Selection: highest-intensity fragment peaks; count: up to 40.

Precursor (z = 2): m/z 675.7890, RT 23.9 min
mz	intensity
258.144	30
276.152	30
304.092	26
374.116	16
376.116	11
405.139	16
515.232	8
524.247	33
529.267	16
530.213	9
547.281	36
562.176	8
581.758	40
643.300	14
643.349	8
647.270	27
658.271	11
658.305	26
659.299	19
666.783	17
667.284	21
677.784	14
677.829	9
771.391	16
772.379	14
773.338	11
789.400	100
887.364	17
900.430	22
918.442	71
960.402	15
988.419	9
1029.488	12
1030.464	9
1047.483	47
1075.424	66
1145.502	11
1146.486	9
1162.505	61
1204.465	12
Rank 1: GMDEELERDEK 99%
Modifications: none
Chemical formula: C53H87N15O24S
Precursor error: -10.0 ppm
Intensity explained: 83%
Backbone bonds with an ion: 9 of 10
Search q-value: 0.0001
Residues the ladder does not order: L6-E7
Identified fragments: 276.152 is y2, 547.281 is y4, 789.400 is y6, 918.442 is y7, 1047.483 is y8, 524.247 is y8 2+, 1162.505 is y9, 581.758 is y9 2+, 647.270 is y10 2+, 304.092 is b3, 562.176 is b5, 960.402 is b8, 1075.424 is b9, 1204.465 is b10, 258.144 is y2-H2O, 529.267 is y4-H2O, 658.305 is y5-H2O, 659.299 is y5-NH3, 771.391 is y6-H2O, 772.379 is y6-NH3, 900.430 is y7-H2O, 1030.464 is y8-NH3, 666.783 is precursor-H2O 2+, 667.284 is precursor-NH3 2+, 374.116 is internal-DEE, 530.213 is internal-ERDE

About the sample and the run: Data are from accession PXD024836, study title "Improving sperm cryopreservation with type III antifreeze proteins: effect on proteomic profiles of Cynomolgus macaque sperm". Recorded for this sample: organism: Macaca fascicularis; material: sperm. Digestion was done with trypsin. Note that the instrument was timsTOF Pro.